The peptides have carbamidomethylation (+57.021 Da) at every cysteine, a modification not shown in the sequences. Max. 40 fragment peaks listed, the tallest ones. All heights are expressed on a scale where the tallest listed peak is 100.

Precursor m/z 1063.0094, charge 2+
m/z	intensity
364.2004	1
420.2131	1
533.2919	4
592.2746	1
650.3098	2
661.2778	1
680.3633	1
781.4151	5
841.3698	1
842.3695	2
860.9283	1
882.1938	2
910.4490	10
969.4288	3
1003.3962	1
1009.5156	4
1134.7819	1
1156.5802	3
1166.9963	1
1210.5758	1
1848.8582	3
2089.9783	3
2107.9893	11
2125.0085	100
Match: LYGEQSYQFVETFLGDTK
Posterior probability: 99%
Mods: none | Chemical formula: C98H141N21O32 | Monoisotopic mass: 2124.0052 Da | Mass error: -0.4 ppm | Matched intensity: 79% | Backbone bonds with an ion: 7 of 17 | Precursor neutral mass: 2124.004 Da
Interpreted peaks: y5 (533.2919), b6-NH3 (661.2778), y6 (680.3633), b7 (841.3698), y8 (910.4490), b8 (969.4288), y9 (1009.5156), y10 (1156.5802), y16 (1848.8582), prec (2125.0085)

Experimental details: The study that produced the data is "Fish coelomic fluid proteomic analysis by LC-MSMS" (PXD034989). Cleaved with trypsin. Acquisition instrument: timsTOF Pro.